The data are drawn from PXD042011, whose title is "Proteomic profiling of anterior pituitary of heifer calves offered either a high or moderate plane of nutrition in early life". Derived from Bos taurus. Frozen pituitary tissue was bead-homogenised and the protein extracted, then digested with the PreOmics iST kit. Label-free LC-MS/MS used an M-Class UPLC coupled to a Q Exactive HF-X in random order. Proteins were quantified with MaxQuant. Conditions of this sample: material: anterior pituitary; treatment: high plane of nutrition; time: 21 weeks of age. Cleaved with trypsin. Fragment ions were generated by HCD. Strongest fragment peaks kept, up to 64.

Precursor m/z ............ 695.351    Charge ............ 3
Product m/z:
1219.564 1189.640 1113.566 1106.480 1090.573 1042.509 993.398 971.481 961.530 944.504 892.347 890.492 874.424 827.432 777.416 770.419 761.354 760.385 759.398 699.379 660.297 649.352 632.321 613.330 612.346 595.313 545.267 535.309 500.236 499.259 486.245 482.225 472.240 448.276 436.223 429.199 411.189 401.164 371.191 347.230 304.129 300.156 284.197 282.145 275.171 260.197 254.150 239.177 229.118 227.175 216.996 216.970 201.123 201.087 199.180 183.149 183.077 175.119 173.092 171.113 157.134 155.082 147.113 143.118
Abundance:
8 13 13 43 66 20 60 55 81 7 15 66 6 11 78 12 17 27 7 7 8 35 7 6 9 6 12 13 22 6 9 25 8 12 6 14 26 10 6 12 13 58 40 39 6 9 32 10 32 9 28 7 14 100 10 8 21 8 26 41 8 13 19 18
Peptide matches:
  RVQDLSAGSQAPLTDSGPER	90%
Modified residues: none | Matched intensity: 15% | Backbone bonds with an ion: 12 of 19 | Protein match: Taxilin alpha (TXLNA, E1BGS4) | Neutral mass: 2083.031 Da
Peak assignments:
175.12 y1
545.27 y5
660.30 y6
761.35 y7
874.42 y8
971.48 y9
486.25 y9++
499.26 b4
612.35 b5
699.38 b6
770.42 b7
827.43 b8
1042.51 b10
1113.57 b11
429.20 y8-NH3++
595.31 b5-NH3
Likely co-fragmented peptide: EAVEAIQNSTSIK, charge 2, m/z 695.36; its peaks: y1 147.11, b2 201.09, y2 260.20, b3 300.16, y3 347.23, y4 448.28, b5 500.24, y5 535.31, y6 649.35, y8 890.49, y9 961.53, y10 1090.57, y11 1189.64